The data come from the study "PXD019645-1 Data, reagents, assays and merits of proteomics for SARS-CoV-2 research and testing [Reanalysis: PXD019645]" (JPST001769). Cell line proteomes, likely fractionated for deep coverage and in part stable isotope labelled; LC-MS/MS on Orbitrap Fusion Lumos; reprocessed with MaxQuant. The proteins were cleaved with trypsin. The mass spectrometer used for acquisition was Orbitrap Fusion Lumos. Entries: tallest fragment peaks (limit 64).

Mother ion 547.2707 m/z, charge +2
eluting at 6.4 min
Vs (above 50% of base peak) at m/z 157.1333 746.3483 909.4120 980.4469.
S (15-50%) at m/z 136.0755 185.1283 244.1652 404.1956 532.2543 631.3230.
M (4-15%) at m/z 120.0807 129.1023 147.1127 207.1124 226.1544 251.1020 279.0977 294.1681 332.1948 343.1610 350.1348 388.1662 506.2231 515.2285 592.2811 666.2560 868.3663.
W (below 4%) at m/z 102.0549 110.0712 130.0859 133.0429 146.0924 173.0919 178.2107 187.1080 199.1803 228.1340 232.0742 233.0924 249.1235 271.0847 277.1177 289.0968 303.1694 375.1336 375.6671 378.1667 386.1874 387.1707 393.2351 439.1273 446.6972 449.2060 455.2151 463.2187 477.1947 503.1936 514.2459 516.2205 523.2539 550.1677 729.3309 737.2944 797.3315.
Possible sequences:
#1 IAYDVQC(+57.02)PK (prob. 0.99)
Modified residues: carbamidomethylation on C7 | Precursor error: -0.5 ppm | Share of listed intensity explained: 85% | Observed mass: 1092.527 Da | Order not fixed by the main ion series: none
Fragment assignments: 129.1023 is y1-H2O, 130.0859 is y1-NH3, 133.0429 is imm. C(cam), 136.0755 is imm. Y, 147.1127 is y1, 157.1333 is a2, 185.1283 is b2, 226.1544 is y2-H2O, 228.1340 is internal VQ, 244.1652 is y2, 251.1020 is internal YD-CO, 279.0977 is internal YD, 289.0968 is internal QC(+57.02), 343.1610 is internal DVQ, 350.1348 is internal AYD, 378.1667 is internal YDV, 386.1874 is y3-H2O, 387.1707 is y3-NH3, 388.1662 is internal VQC(+57.02), 404.1956 is y3, 446.6972 is y7-NH3++, 449.2060 is internal AYDV, 455.2151 is y7++, 463.2187 is b4, 503.1936 is internal DVQC(+57.02), 506.2231 is internal YDVQ, 514.2459 is y4-H2O, 515.2285 is y4-NH3, 532.2543 is y4, 631.3230 is y5, 746.3483 is y6, 909.4120 is y7, 980.4469 is y8